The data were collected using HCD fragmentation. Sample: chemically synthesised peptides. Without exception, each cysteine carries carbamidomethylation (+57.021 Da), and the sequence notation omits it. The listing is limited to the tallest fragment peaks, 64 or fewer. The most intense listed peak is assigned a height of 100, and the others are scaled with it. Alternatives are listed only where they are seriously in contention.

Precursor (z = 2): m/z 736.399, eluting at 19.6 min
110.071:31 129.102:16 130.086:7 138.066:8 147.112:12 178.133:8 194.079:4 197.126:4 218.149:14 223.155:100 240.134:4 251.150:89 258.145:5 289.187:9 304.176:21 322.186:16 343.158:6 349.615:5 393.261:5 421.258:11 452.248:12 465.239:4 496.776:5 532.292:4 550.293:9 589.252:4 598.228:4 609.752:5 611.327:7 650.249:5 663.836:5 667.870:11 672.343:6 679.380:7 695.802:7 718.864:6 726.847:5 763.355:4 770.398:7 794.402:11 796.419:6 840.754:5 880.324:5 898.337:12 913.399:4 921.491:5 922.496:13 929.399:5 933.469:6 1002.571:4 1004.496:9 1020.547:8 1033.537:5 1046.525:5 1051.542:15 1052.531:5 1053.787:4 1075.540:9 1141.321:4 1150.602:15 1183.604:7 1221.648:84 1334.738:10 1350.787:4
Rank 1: HIAVEKDQVYAAK
Posterior probability: 0.99
Backbone bonds with an ion: 11 of 12
Peak annotations: a2 (223.155); b2 (251.150); y11 (1221.648); immonium H (110.071); b3-H2O (304.176); y1-H2O (129.102); b3 (322.186); y9 (1051.542); y10 (1150.602); y2 (218.149); y8 (922.496); y1 (147.112); y4 (452.248); y12^2 (667.870); y7 (794.402); b4 (421.258); y12 (1334.738); b5 (550.293); y3 (289.187); b9 (1020.547); y11^2 (611.327); b10 (1183.604); y1-NH3 (130.086); y6 (679.380); int. DQV (343.158); int. EK (258.145); a4 (393.261); y9-H2O (1033.537); int. EK-H2O (240.134); b5-H2O (532.292)